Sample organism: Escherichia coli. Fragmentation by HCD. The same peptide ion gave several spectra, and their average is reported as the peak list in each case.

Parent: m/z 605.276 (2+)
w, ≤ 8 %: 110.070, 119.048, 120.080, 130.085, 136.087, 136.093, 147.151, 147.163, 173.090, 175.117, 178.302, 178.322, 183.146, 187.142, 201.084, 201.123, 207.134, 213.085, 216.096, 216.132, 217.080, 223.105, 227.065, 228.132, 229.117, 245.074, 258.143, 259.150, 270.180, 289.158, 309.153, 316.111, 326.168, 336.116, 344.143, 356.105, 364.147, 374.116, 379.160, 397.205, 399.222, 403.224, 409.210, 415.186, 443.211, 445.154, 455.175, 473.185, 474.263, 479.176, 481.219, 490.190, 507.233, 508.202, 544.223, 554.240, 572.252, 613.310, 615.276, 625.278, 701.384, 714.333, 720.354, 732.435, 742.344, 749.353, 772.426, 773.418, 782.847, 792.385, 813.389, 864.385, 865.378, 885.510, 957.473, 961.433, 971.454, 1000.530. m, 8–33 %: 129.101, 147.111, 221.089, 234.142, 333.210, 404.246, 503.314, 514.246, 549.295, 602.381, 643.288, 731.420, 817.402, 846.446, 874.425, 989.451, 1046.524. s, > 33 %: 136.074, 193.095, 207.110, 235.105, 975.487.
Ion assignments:
ion	m/z
y1+	147.111
y3+	379.160
y4+	508.202
y6+	720.354
y7+	817.402
y7++	409.210
y8+	874.425
y9+	989.451
b2+	221.089
b3+	336.116
b5+	490.190
y1-H2O+	129.101
y1-NH3+	130.085
y2-H2O+	258.143
y9-H2O+	971.454
a2+	193.095
immonium Y	136.074
Potential peptides:
1. GYDGPIVECEK	99%
PTMs: none | Calculated mass: 1208.5383 Da | Share of listed intensity explained: 27% | Source protein: DNA topoisomerase 1 (topA, P06612) | Location: 703-713